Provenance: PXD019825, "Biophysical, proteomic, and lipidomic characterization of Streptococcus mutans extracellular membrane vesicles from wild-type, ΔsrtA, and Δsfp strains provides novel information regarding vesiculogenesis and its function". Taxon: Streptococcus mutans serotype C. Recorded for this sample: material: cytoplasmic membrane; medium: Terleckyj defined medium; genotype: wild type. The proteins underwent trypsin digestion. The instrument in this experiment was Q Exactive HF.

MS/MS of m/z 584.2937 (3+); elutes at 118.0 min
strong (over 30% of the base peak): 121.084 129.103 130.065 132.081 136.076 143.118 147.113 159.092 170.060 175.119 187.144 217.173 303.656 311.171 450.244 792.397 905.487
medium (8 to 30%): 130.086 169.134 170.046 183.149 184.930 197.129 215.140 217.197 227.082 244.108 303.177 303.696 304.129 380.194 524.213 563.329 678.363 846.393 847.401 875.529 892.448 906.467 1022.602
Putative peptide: EGYPVNSVLNDIFGAR
ID confidence: fairly high, 90%
Mods: none
Precursor error: -5.3 ppm
Matched intensity: 34%
Bonds covered: 7 of 15
Taxon: Streptococcus mutans
Residues the ladder does not order: E1-V8, G14-A15
Peak identities: 136.076 -> imm. Y, 175.119 -> y1, 303.177 -> y3, 311.171 -> internal-PVN, 450.244 -> y4, 563.329 -> y5, 678.363 -> y6, 792.397 -> y7, 846.393 -> b8, 847.401 -> b8 M+1, 905.487 -> y8